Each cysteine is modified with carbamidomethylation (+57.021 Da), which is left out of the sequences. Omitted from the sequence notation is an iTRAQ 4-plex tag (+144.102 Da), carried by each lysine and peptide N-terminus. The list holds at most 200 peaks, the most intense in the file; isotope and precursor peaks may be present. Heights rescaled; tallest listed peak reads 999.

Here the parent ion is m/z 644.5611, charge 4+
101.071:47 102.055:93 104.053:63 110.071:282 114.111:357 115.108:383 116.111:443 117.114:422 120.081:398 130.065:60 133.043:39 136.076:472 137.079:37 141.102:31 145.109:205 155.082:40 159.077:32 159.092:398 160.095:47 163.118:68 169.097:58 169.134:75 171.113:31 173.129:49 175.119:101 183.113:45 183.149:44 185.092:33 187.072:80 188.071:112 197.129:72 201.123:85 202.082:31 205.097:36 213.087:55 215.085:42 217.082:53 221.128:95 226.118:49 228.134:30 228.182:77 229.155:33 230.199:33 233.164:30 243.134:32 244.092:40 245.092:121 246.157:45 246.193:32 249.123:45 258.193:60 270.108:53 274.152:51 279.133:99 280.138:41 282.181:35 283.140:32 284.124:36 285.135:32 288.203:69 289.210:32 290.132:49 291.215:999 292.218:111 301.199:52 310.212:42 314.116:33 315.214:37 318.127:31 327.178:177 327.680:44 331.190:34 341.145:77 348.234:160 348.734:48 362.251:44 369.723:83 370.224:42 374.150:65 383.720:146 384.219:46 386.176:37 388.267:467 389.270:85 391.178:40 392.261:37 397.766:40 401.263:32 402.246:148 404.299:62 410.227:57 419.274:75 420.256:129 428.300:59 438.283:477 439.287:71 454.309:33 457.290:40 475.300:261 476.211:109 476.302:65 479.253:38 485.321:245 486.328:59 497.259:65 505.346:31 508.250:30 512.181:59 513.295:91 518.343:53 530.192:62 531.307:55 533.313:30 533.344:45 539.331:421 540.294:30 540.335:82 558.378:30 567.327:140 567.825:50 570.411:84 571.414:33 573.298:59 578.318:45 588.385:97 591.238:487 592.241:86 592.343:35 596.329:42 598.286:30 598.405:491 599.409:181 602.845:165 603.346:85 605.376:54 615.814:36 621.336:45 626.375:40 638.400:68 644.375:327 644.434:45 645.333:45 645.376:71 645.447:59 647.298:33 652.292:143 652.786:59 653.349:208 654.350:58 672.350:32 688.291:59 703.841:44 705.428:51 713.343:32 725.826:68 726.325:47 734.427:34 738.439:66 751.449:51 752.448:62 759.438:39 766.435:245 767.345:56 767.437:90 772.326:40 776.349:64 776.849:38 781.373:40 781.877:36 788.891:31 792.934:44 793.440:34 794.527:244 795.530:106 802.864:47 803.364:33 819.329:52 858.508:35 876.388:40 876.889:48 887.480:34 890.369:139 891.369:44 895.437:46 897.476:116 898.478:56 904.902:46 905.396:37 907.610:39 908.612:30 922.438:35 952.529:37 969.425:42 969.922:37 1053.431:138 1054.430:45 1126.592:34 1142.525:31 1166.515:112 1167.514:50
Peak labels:
102.055 → Imm-E
104.053 → Imm-M
110.071 → Imm-H
114.111 → reporter
115.108 → reporter
116.111 → reporter
117.114 → reporter
120.081 → Imm-F
136.076 → Imm-Y
137.079 → Imm-Y 13C
145.109 → whole tag
246.157 → a1
274.152 → b1
291.215 → y1
292.218 → y1 13C
438.283 → y2
439.287 → y2 13C
476.211 → b3
539.331 → y3
540.335 → y3 13C
591.238 → b4
592.241 → b4 13C
638.400 → y4
652.292 → b10^2+
688.291 → b5
713.343 → internal PMAYIH
725.826 → b11^2+
726.325 → b11^2+ 13C
767.345 → b12-18^2+
776.349 → b12^2+
776.849 → b12^2+ 13C
802.864 → b13-18^2+
803.364 → b13-18^2+ 13C
819.329 → b6
876.388 → b14^2+
876.889 → b14^2+ 13C
890.369 → b7
891.369 → b7 13C
904.902 → b15^2+
905.396 → b15^2+ 13C
969.425 → b16^2+
969.922 → b16^2+ 13C
1053.431 → b8
1054.430 → b8 13C
1166.515 → b9
1167.514 → b9 13C
Leading candidate: ESDDPMAYIHFTAEGEVTFK
Posterior probability: 0.99
Monoisotopic mass: 2574.2192 Da | Explained intensity: 41% | Bond coverage: 17 of 19 | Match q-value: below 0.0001 | Protein match: Endoplasmin (Hsp90b1, P08113) | Species: Mus musculus | Measured neutral mass: 2574.215 Da | Residues whose order the peaks leave open: S2-D3, A13-E14

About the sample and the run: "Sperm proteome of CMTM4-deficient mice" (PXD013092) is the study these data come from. The specimen is from Mus musculus. Recorded for this sample: material: sperm; itraq mix: Cmtm4 knockout and wild type. Proteins were subjected to digestion with trypsin. Run on Q Exactive.